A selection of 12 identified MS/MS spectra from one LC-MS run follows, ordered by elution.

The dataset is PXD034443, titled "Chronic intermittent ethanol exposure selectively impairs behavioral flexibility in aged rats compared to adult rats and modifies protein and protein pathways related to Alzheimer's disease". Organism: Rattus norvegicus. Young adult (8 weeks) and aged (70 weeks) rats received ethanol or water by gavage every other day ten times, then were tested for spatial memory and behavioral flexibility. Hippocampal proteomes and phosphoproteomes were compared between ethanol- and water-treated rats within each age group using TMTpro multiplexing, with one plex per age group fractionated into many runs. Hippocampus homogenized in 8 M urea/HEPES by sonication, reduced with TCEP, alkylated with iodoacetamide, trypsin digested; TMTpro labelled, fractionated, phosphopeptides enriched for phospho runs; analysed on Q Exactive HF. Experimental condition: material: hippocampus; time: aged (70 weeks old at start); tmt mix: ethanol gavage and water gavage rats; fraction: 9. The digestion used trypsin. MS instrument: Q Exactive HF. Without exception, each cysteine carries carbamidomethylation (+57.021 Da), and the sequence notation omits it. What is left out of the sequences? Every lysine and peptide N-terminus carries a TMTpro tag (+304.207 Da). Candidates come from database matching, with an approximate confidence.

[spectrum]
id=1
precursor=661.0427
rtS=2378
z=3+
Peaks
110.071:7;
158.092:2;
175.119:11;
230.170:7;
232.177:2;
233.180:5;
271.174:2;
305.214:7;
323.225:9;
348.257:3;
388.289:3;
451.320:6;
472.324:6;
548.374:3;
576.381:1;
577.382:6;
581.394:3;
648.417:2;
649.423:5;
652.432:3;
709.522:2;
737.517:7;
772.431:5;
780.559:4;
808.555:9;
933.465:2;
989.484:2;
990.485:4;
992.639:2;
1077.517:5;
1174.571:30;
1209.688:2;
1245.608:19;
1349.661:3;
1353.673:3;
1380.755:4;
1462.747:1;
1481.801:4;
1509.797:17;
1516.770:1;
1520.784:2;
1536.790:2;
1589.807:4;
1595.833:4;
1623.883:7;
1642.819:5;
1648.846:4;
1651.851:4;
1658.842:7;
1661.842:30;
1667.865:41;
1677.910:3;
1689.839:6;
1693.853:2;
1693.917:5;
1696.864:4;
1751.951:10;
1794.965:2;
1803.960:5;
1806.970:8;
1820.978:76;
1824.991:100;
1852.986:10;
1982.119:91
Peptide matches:
- KAPSGCGGGELALR (90%)
Formula: C72[13C]14H147N21[15N]4O25S | Intensity explained: 14% | Cleavages seen: 8 of 13
Peak identities:
158.092: y1-NH3
175.119: y1
271.174: y2-NH3
305.214: cleaved tag
472.324: y4
709.522: a1
737.517: b1
772.431: y8
780.559: a2
808.555: b2
989.484: y10
992.639: b4
1209.688: b6
1380.755: b9
1481.801: a10
1509.797: b10
1693.917: b12

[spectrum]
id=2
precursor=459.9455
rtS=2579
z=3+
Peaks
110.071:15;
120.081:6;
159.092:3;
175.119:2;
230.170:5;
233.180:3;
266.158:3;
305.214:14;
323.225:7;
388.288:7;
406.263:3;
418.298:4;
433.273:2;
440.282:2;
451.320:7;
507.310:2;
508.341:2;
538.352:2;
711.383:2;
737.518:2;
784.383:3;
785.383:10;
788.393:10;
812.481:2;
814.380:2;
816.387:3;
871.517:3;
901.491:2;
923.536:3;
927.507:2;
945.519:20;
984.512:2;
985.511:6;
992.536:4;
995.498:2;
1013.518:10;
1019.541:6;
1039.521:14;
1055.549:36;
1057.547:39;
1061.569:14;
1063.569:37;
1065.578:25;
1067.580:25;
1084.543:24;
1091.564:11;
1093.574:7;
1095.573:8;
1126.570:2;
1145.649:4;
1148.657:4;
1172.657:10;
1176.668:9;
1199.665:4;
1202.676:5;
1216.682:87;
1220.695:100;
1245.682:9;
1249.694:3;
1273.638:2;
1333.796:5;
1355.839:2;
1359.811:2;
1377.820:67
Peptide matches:
- TTGIYSK (90%)
Formula: C50[13C]14H106N10[15N]4O18 | Intensity explained: 14% | Cleavages seen: 4 of 6
Peak identities:
305.214: cleaved tag
406.263: b1
451.320: y1
507.310: b2
538.352: y2
871.517: y5
927.507: b6
1377.820: parent

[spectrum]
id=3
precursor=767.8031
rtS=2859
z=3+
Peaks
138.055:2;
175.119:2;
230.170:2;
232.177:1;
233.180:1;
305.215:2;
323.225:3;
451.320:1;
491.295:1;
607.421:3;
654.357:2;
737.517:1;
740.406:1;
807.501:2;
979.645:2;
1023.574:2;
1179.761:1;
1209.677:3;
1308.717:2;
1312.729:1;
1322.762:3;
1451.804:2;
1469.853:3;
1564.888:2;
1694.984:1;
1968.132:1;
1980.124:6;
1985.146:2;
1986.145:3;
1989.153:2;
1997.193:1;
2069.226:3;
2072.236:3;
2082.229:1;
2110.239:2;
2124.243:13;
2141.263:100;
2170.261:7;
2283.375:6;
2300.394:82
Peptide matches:
- KIEISVSEAEKR (90%)
Formula: C83[13C]21H180N20[15N]6O30 | Intensity explained: 9% | Cleavages seen: 9 of 11
Peak identities:
175.119: y1
305.215: cleaved tag
607.421: y2
737.517: b1
807.501: y4
979.645: b3
1023.574: y6
1179.761: b5
1209.677: y8
1322.762: y9
1451.804: y10
1564.888: y11
1694.984: b10

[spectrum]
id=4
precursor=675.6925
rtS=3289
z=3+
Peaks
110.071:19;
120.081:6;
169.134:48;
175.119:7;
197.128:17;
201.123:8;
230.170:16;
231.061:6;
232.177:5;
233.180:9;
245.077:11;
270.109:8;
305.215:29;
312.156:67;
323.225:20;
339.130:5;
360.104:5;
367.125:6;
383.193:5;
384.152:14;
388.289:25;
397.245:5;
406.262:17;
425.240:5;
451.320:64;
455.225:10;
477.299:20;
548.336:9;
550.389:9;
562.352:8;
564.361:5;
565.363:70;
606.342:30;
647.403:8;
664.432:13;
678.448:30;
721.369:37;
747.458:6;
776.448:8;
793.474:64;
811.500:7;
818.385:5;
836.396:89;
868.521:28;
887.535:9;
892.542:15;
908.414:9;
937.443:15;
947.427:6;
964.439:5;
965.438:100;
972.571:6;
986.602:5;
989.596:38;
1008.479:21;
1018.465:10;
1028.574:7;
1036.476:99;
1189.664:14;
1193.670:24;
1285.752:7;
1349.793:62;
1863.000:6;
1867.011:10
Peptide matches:
- TAEDDEAPVDLNK (99%)
Formula: C74[13C]14H143N17[15N]4O32 | Intensity explained: 70% | Cleavages seen: 12 of 12
Peak identities:
169.134: internal PV-CO
197.128: internal PV
231.061: internal DD
245.077: internal ED
305.215: cleaved tag
312.156: internal PVD
360.104: internal EDD
383.193: internal APVD
397.245: y4(2+)
406.262: b1
425.240: internal PVDL
451.320: y1
477.299: b2
548.336: y2-NH3
565.363: y2
606.342: b3
678.448: y3
721.369: b4
776.448: y4-NH3
793.474: y4
818.385: b5-H2O
836.396: b5
892.542: y5
937.443: a6
947.427: b6-H2O
965.438: b6
972.571: y6-NH3
989.596: y6
1008.479: a7
1018.465: b7-H2O
1036.476: b7

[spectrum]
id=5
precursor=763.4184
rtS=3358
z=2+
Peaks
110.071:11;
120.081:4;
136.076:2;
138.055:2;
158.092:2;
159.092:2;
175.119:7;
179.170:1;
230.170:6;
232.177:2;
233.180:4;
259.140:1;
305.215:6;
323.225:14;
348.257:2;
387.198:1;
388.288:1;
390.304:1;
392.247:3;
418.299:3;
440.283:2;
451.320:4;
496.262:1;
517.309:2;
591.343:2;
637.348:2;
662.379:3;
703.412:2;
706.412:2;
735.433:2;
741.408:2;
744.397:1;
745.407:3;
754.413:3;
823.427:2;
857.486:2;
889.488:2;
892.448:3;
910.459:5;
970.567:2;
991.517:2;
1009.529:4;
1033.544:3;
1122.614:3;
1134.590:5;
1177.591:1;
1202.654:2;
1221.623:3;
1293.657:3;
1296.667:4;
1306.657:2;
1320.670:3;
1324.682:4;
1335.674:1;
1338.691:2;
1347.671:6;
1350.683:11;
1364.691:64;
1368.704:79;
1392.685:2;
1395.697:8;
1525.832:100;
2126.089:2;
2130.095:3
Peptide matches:
- STGSWSVLQTR (90%)
Formula: C60[13C]7H109N17[15N]2O21 | Intensity explained: 36% | Cleavages seen: 8 of 10
Peak identities:
158.092: y1-NH3
159.092: imm. W
175.119: y1
259.140: y2-NH3
305.215: cleaved tag
387.198: y3-NH3
392.247: b1
517.309: y4
637.348: b4
703.412: y6
754.413: parent-H2O(2+)
823.427: b5
889.488: y7
892.448: b6-H2O
910.459: b6
991.517: b7-H2O
1009.529: b7
1033.544: y9
1122.614: b8
1134.590: y10
1525.832: parent

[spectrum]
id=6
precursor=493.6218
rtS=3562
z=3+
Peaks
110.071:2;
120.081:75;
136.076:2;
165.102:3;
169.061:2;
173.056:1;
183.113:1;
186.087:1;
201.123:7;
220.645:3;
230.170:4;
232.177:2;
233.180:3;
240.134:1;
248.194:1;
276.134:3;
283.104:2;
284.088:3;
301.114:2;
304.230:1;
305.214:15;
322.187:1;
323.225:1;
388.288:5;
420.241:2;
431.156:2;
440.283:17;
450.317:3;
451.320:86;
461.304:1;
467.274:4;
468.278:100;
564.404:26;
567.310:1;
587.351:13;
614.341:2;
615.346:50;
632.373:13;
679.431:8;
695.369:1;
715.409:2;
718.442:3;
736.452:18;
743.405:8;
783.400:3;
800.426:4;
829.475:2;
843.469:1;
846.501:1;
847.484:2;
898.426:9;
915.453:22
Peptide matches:
- YFQGDLK (99%)
Formula: C57[13C]14H109N11[15N]4O18 | Intensity explained: 86% | Cleavages seen: 6 of 6
Peak identities:
120.081: imm. F
136.076: imm. Y
173.056: internal GD
186.087: internal QG
276.134: internal FQ
301.114: internal QGD
305.214: cleaved tag
440.283: a1
451.320: y1
468.278: b1
564.404: y2
587.351: a2
615.346: b2
679.431: y3
715.409: a3
718.442: y4-H2O
736.452: y4
743.405: b3
783.400: b4-NH3
800.426: b4
846.501: y5-H2O
847.484: y5-NH3
898.426: b5-NH3
915.453: b5

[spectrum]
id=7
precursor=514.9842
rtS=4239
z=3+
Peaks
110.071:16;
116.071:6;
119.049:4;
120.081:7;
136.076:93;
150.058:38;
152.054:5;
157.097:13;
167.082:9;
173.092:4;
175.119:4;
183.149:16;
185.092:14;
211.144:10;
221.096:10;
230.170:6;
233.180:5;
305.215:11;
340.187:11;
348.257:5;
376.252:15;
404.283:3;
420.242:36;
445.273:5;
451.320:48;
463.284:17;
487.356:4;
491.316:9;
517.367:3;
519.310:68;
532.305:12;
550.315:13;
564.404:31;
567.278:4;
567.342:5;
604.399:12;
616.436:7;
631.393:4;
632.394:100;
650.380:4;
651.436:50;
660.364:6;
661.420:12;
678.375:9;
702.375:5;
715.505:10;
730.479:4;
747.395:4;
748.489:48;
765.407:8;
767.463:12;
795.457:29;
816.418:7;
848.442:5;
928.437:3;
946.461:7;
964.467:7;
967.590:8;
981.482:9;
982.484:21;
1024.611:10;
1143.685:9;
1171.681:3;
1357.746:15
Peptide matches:
- DVLYPSLK (99%)
Formula: C60[13C]14H121N11[15N]4O19 | Intensity explained: 60% | Cleavages seen: 7 of 7
Peak identities:
136.076: imm. Y
157.097: internal PS-CO
167.082: internal PS-H2O
185.092: internal PS
305.215: cleaved tag
420.242: b1
451.320: y1
491.316: a2
519.310: b2
564.404: y2
604.399: a3
632.394: b3
651.436: y3
730.479: y4-H2O
748.489: y4
767.463: a4
795.457: b4

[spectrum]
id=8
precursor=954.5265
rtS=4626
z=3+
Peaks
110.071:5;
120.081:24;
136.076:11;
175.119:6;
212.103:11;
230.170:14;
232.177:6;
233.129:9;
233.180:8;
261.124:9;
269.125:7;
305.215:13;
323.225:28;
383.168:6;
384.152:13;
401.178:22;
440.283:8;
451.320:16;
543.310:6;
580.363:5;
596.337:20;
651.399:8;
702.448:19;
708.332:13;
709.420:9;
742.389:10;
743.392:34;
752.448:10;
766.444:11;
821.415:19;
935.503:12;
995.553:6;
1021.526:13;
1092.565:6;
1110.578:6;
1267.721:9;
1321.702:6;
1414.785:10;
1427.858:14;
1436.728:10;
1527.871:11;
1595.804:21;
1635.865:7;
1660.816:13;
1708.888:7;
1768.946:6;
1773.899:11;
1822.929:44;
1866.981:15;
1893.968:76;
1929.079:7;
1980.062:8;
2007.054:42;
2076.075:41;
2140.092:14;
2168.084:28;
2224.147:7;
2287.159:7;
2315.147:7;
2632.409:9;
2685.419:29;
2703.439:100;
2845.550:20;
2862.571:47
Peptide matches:
- CNEIISWLDKNQTAEK (90%)
Formula: C107[13C]21H208N26[15N]6O38S | Intensity explained: 9% | Cleavages seen: 7 of 15
Peak identities:
305.215: cleaved tag
451.320: y1
580.363: y2
651.399: y3
708.332: b3
752.448: y4
821.415: b4
1021.526: b6

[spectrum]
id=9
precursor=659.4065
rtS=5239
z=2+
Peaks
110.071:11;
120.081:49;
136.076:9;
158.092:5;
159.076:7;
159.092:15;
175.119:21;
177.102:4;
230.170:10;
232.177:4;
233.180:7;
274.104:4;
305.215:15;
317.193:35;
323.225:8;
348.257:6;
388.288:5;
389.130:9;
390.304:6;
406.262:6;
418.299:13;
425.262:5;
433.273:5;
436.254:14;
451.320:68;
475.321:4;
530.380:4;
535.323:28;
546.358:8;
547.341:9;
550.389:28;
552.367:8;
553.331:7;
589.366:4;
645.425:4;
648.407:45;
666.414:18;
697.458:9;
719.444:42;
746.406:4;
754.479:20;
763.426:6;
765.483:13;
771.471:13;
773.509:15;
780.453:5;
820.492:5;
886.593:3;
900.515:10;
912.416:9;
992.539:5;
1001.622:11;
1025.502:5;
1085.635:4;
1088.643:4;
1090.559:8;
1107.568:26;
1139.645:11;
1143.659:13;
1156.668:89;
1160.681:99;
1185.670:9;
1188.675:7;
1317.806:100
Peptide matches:
- IELLIDAAR (90%)
Formula: C53[13C]7H105N13[15N]2O17 | Intensity explained: 24% | Cleavages seen: 6 of 8
Peak identities:
158.092: y1-NH3
175.119: y1
305.215: cleaved tag
317.193: y3
390.304: a1
418.299: b1
547.341: b2
771.471: y7
773.509: b4
886.593: b5
900.515: y8
1001.622: b6
1317.806: parent
Looks chimeric with: MVLATGDDLGFVK [z=3] - y1 451.320, b2 535.323, y2 550.389, b3 648.407, y3 697.458, b4 719.444, y4 754.479, b5 820.492, b7 992.539, b8 1107.568

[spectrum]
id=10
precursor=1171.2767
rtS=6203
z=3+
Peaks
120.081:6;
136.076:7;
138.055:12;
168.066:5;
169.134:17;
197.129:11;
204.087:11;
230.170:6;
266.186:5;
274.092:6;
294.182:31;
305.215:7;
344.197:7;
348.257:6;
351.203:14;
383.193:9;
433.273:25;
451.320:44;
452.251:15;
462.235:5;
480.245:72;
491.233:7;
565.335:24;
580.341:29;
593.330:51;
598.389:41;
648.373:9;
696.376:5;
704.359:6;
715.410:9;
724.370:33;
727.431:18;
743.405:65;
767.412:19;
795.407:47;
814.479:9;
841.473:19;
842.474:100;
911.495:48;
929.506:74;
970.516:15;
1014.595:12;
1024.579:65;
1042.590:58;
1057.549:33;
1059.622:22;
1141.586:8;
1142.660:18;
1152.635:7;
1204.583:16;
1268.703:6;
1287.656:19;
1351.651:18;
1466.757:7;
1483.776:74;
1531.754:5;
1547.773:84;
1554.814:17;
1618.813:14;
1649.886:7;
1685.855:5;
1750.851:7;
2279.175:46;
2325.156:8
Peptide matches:
- QFYVSIQPPVGELMAPVFM[+15.9949]SENEFK (99%)
Formula: C150[13C]14H249N31[15N]4O45S2 | Intensity explained: 79% | Cleavages seen: 17 of 24
Peak identities:
120.081: imm. F
136.076: imm. Y
169.134: internal PV-CO
197.129: internal PV
294.182: internal PPV
305.215: cleaved tag
344.197: internal PVF
351.203: internal PPVG
383.193: internal PVGE
433.273: b1
451.320: y1
480.245: internal PPVGE
491.233: internal PVFM[+15.9949]
580.341: b2
593.330: internal PPVGEL
598.389: y2
715.410: a3
727.431: y3
743.405: b3
814.479: a4
841.473: y4
842.474: b4
911.495: b5-H2O
929.506: b5
970.516: y5
1014.595: a6
1024.579: b6-H2O
1042.590: b6
1057.549: y6
1152.635: b7-H2O
1204.583: y7
1287.656: y8-CH4SO
1351.651: y8
1466.757: y23(2+)
1483.776: y10-CH4SO
1531.754: y24-NH3(2+)
1547.773: y10
1554.814: y11-CH4SO
1618.813: y11
1649.886: b12
1685.855: y12-CH4SO
2325.156: y18-NH3

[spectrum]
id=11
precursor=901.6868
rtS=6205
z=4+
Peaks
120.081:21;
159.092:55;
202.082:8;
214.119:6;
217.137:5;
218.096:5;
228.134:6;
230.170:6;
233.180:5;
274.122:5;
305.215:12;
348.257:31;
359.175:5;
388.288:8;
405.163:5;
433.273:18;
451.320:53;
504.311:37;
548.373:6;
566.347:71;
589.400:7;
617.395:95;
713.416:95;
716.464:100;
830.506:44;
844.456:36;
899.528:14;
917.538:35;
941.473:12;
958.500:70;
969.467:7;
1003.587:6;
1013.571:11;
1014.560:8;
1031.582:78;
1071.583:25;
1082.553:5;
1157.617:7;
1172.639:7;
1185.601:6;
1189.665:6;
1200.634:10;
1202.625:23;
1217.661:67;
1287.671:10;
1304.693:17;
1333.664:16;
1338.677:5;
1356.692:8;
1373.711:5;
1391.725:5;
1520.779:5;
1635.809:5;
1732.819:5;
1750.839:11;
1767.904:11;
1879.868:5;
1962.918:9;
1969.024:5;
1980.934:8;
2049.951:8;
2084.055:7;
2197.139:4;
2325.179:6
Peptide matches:
- QALVNSNWSSFNDETCLMMINMFDK (99%)
Formula: C144[13C]14H245N35[15N]4O48S4 | Intensity explained: 88% | Cleavages seen: 18 of 24
Peak identities:
120.081: imm. F
159.092: imm. W
202.082: internal NS
214.119: internal VN
228.134: internal IN
274.122: internal CL
305.215: cleaved tag
359.175: internal MIN
405.163: internal CLM
433.273: b1
451.320: y1
504.311: b2
566.347: y2
589.400: a3
617.395: b3
713.416: y3
716.464: b4
830.506: b5
844.456: y4
899.528: b6-H2O
917.538: b6
941.473: y5-NH3
958.500: y5
1003.587: a7
1013.571: b7-H2O
1014.560: b7-NH3
1031.582: b7
1071.583: y6
1185.601: y7-NH3
1189.665: a8
1200.634: b8-NH3
1202.625: y7
1217.661: b8
1287.671: b9-NH3
1304.693: b9
1333.664: y8
1373.711: b10-H2O
1391.725: b10
1520.779: b11-H2O
1635.809: b12-NH3
1750.839: b13-NH3
1879.868: b14-NH3
1980.934: b15-NH3

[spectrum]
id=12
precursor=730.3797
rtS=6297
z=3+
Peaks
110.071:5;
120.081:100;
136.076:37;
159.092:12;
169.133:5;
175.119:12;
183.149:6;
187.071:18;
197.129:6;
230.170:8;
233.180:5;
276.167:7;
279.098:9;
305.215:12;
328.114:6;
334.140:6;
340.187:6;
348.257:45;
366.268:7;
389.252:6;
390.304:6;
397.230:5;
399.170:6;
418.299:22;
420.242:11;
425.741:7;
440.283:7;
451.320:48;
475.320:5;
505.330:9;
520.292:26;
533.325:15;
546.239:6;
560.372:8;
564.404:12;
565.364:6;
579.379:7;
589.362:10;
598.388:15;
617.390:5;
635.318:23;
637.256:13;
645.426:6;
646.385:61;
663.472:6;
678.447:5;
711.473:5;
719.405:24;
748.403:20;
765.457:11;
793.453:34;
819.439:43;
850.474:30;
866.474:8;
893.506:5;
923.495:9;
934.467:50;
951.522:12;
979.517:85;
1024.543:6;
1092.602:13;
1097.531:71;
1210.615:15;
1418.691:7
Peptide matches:
- IGGGGFGEIYDALDMLTR (99%)
Formula: C91[13C]7H154N22[15N]2O30S | Intensity explained: 67% | Cleavages seen: 16 of 17
Peak identities:
120.081: imm. F
136.076: imm. Y
175.119: y1
187.071: internal GE
276.167: y2
279.098: internal YD
305.215: cleaved tag
334.140: internal FGE
389.252: y3
390.304: a1
418.299: b1
475.320: b2
520.292: y4
589.362: b4
635.318: y5
646.385: b5
748.403: y6
765.457: a6
793.453: b6
819.439: y7
850.474: b7
934.467: y8
951.522: a8
979.517: b8
1092.602: b9
1097.531: y9
1210.615: y10